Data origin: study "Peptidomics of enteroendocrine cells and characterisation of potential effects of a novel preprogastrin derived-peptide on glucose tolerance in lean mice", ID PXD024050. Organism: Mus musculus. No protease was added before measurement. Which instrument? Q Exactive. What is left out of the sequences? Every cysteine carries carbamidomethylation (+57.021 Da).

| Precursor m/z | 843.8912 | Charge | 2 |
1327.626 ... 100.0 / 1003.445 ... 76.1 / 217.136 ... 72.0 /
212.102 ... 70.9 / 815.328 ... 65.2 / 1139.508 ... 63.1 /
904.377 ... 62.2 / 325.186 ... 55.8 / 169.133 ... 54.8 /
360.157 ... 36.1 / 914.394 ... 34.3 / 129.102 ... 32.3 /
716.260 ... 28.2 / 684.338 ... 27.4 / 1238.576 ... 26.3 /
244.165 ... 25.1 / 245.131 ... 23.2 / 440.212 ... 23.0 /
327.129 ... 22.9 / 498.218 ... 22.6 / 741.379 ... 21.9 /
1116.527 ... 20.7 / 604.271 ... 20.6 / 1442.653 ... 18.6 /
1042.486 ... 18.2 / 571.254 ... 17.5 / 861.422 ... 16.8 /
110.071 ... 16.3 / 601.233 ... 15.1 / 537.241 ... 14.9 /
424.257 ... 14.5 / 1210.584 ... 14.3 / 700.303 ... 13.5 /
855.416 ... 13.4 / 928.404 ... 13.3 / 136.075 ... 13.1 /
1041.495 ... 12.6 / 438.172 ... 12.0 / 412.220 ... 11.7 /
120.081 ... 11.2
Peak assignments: 604.271 is y5, 904.377 is y8, 1003.445 is y9, 1116.527 is y10, 1327.626 is y12, 1442.653 is y13, 245.131 is b2, 360.157 is b3, 571.254 is b5, 684.338 is b6, 217.136 is a2, 212.102 is int. PN, 325.186 is int. PNI, 327.129 is int. DPN, 424.257 is int. PNIV, 438.172 is int. GNEH, 440.212 is int. DPNI, 110.071 is immonium H, 136.075 is immonium Y
Rank 1: IMDPNIVGNEHYDVA
Match confidence: 0.90
Bonds covered: 6 of 14
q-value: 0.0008
Protein: ATP synthase F(1) complex catalytic subunit beta, mitochondrial (Atp5f1b, P56480)
Location: 407-421
Neutral mass: 1685.768 Da
Order not fixed by the main ion series: I1-M2, P4-N5, G8-E10, H11-A15